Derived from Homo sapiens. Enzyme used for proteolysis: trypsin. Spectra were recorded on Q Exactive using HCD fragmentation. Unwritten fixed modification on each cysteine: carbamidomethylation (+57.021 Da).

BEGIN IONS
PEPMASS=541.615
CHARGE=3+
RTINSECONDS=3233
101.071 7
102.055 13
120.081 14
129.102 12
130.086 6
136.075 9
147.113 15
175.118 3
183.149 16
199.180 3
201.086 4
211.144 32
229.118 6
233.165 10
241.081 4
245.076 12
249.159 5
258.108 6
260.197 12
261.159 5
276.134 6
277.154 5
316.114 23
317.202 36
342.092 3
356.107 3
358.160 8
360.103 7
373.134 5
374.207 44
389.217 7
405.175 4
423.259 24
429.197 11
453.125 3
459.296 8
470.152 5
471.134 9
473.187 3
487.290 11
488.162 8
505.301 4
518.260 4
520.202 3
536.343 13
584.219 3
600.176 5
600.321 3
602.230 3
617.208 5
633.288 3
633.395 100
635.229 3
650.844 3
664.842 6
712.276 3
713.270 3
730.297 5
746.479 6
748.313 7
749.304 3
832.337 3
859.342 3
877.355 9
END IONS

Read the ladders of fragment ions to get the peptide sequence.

The precursor is at m/z 541.615, its charge is 3+, and its neutral mass is 1621.823 Da.

The y series is read from the C-terminus and starts from water plus a proton (19.018):
y1 147.113: +128.095 = K
y2 260.197: +113.084 = L/I
y3 423.259: +163.062 = Y
y4 536.343: +113.084 = L/I
y5 633.395: +97.052 = P
y6 746.479: +113.084 = L/I
From: last y ion; to: whole peptide (MH+); difference: 876.35 = a gap of unknown composition

Reading the b ions from the N-terminus, with a proton (1.007) as the start:
b2 261.159: +260.152 = maybe F + L/I; order not shown
b3 389.217: +128.058 = Q
b4 518.260: +129.043 = E
b5 633.288: +115.028 = D
b6 748.313: +115.025 = D
b7 877.355: +129.042 = E

That gives <gap 260.152>QEDDELPLYLK; these steps do not settle the rest. L = Leu or Ile.

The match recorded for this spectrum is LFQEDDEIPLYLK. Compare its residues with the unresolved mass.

- LF: calculated 260.152, observed 260.152
Whole peptide: calculated 1621.824 Da, measured 1621.823.

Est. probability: 99%
Explained peaks:
- 147.113: y(1)
- 260.197: y(2)
- 423.259: y(3)
- 536.343: y(4)
- 633.395: y(5)
- 317.202: y(5)++
- 746.479: y(6)
- 261.159: b(2)
- 389.217: b(3)
- 518.260: b(4)
- 633.288: b(5)
- 748.313: b(6)
- 877.355: b(7)
- 129.102: y(1)-H2O
- 130.086: y(1)-NH3
- 730.297: b(6)-H2O
- 859.342: b(7)-H2O
- 233.165: a(2)
- 183.149: IP-CO internal
- 211.144: IP internal
- 245.076: ED internal
- 249.159: LY-CO internal
- 258.108: QE internal
- 276.134: FQ internal
- 277.154: LY internal
- 342.092: EDD-H2O internal
- 358.160: DEI internal
- 360.103: EDD internal
- 373.134: QED internal
- 374.207: PLY internal
- 405.175: FQE internal
- 473.187: DDEI internal
- 487.290: IPLY internal
- 488.162: QEDD internal
- 520.202: FQED internal
- 101.071: immonium Q
- 102.055: immonium E
- 120.081: immonium F
- 136.075: immonium Y